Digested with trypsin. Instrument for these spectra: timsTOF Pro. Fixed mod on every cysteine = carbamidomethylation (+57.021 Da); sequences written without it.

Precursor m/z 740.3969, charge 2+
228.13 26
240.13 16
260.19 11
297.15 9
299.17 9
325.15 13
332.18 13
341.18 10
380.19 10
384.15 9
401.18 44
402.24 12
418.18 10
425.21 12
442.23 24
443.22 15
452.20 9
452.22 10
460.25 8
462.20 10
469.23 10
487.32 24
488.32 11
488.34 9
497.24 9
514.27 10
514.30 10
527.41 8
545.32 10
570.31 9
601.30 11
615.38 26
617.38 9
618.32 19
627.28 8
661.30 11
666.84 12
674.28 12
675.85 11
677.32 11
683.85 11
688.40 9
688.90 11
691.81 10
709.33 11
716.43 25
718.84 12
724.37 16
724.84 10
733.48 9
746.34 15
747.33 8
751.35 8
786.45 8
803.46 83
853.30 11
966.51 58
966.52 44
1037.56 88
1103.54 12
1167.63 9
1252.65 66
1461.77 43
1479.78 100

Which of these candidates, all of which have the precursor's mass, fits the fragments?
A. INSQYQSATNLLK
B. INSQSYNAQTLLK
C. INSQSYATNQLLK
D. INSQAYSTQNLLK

Select D (INSQAYSTQNLLK). Matched b and y ions by option: 7 for A, 6 for B, 8 for C and 14 for D.

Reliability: 99%
Fragment ions: y2 at 260.19 | y4 at 487.32 | y5 at 615.38 | y6 at 716.43 | y7 at 803.46 | y7²⁺ at 402.24 | y8 at 966.52 | y9 at 1037.56 | y11 at 1252.65 | y12²⁺ at 683.85 | b2 at 228.13 | b4 at 443.22 | b5 at 514.27 | b6 at 677.32 | y11-NH3²⁺ at 618.32 | b3-H2O at 297.15 | b4-H2O at 425.21 | b5-NH3 at 497.24 | b7-H2O at 746.34 | b7-NH3 at 747.33 | parent at 1479.78 | internal NSQA at 401.18